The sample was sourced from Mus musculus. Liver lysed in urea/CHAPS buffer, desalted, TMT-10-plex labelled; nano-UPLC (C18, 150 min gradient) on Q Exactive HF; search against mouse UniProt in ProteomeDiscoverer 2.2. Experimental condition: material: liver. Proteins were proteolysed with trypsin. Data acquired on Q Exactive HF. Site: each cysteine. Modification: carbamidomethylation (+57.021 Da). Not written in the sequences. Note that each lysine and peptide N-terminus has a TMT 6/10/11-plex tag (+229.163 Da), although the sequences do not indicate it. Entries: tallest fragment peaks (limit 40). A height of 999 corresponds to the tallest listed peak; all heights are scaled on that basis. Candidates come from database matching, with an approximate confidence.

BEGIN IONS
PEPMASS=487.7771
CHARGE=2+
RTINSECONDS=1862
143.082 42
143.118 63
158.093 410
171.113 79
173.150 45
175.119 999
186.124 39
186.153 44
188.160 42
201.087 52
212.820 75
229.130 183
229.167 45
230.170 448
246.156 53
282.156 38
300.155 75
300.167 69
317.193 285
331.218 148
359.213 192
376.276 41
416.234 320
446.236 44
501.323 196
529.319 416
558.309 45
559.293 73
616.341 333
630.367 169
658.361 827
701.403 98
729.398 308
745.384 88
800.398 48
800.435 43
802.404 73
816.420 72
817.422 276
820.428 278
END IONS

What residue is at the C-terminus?
Arginine [R].

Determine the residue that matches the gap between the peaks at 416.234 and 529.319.
Gap 113.085: leucine or isoleucine (L/I), residue mass 113.084.

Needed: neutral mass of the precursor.
In daltons, 973.540, from (m/z − 1.00728) × 2.

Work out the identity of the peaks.
y1 +R 175.12; y2 +A 246.16; y3 +A 317.19; y4 +E 446.24; y6 +GL 616.34; b1 +E 359.21; b2 +G 416.23; b3 +L 529.32; b4 +E 658.36; b5 +A 729.40; b6 +A 800.44; y1-NH3 158.09; y2-NH3 229.13; y3-NH3 300.17; a1 331.22; a3 501.32; a4 630.37; a5 701.40; internal AA 143.08; internal GL-CO 143.12; internal GL 171.11; internal EA 201.09; internal GLE 300.16; tag ion 230.17

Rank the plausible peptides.
EGLEAAR
Confidence: 95%

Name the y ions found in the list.
y1, y2, y3, y4 and y6.

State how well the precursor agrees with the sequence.
The calculated value is m/z 487.7771, and the resulting error is +0.1 ppm.